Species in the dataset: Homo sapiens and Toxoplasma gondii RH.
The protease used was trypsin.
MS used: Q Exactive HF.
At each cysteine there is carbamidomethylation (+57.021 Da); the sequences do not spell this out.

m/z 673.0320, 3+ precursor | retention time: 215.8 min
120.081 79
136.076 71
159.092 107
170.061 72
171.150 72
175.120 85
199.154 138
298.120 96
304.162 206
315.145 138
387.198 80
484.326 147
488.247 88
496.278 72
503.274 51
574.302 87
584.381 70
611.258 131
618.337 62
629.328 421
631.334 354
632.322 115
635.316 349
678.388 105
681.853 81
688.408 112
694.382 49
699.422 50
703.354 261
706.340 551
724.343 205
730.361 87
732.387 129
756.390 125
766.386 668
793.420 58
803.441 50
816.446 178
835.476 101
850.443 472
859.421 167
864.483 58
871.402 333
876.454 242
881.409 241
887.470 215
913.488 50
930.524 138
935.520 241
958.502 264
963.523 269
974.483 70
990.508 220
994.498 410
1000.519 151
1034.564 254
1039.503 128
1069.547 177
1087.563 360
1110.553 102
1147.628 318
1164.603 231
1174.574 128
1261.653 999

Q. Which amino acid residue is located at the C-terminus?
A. Residue: arginine (R).

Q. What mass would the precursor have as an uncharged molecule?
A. Evaluating 3 × (m/z − 1.00728) gives 2016.074 Da.

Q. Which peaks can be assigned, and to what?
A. 175.120 (y1 +R), 387.198 (y3 +PD), 488.247 (y4 +T), 635.316 (y5 +F), 706.340 (y6 +A), 876.454 (y8 +GL), 990.508 (y9 +N), 1087.563 (y10 +P), 930.524 (b8), 864.483 (b16++), 859.421 (y8-NH3), 1069.547 (y10-H2O), 913.488 (b8-NH3), 171.150 (a2), 120.081 (imm(F))

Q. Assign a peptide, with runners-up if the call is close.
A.
1) VVLDKLDFPNGLAFTPDR (confident, 99%)
Likely interfering peptide: WQIIDTPGILDHPLDER, charge 3, m/z 673.35; its peaks: 304.162 (y2), 315.145 (b2), 629.328 (y5), 766.386 (y6), 881.409 (y7), 994.498 (y8), 1164.603 (y10), 1261.653 (y11)